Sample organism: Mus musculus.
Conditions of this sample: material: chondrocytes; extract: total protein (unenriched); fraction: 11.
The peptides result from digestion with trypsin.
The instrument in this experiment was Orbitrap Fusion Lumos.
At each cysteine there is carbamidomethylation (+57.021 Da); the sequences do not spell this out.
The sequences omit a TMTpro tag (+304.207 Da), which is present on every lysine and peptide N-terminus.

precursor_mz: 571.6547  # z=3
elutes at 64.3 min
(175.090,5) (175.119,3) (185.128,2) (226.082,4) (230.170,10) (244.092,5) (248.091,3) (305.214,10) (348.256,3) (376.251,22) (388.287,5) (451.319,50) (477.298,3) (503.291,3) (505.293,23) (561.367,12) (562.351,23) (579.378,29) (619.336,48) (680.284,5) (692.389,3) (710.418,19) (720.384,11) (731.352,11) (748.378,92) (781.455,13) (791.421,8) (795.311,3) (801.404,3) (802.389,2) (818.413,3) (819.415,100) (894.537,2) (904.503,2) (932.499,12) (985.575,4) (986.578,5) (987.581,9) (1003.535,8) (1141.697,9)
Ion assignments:
185.128 → internal AL
226.082 → internal EN-H2O
244.092 → internal EN
305.214 → tag ion
348.256 → a1
376.251 → b1
451.319 → y1
477.298 → a2
505.293 → b2
561.367 → y2-H2O
562.351 → y2-NH3
579.378 → y2
619.336 → b3
710.418 → y3
720.384 → a4
731.352 → b4-NH3
748.378 → b4
781.455 → y4
791.421 → a5
801.404 → b5-H2O
802.389 → b5-NH3
819.415 → b5
894.537 → y5
904.503 → a6
932.499 → b6
1003.535 → b7
Candidates:
1. AENEALAMQK, almost certain
Modifications: only the fixed ones; Monoisotopic mass: 1711.9424 Da; Mass error: -0.1 ppm; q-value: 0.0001; Source protein: B-cell receptor-associated protein 31 (Bcap31, Q61335)